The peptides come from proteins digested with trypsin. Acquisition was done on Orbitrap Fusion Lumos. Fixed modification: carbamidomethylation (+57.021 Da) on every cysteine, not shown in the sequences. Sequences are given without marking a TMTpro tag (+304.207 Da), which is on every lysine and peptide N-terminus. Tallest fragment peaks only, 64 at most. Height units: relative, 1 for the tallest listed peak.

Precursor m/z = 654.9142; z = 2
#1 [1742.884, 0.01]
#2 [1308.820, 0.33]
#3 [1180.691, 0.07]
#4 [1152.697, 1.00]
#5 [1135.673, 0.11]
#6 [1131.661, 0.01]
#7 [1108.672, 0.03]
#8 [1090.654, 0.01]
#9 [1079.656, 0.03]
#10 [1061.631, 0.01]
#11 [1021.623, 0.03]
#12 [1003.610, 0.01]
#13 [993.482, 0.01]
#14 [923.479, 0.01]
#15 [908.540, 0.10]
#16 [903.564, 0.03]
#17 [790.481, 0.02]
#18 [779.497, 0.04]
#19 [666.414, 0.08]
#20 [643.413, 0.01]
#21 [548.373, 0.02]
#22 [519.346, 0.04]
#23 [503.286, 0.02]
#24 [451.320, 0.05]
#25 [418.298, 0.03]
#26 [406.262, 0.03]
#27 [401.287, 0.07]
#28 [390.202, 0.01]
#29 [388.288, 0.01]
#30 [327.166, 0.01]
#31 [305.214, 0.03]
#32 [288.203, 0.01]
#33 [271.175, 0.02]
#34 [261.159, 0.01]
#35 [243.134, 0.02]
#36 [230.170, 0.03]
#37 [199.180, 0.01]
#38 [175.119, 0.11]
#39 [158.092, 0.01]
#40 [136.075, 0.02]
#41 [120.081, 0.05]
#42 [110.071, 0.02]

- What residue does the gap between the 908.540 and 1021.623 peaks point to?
  A gap of 113.083 fits leucine or isoleucine (L/I), residue mass 113.084.

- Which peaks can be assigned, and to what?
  {"y1": 175.119, "y2": 288.203, "y3": 401.287, "y5": 643.413, "y6": 790.481, "y7": 903.564, "b1": 406.262, "b2": 519.346, "b3": 666.414, "b4": 779.497, "b5": 908.540, "b6": 1021.623, "y1-NH3": 158.092, "y2-NH3": 271.175, "b6-H2O": 1003.610, "precursor": 1308.820, "int(FLE)": 390.202, "int(LFLE)": 503.286, "Imm-F": 120.081, "tag ion": 305.214}

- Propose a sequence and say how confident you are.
  TLFLELIR
Estimated confidence: 99%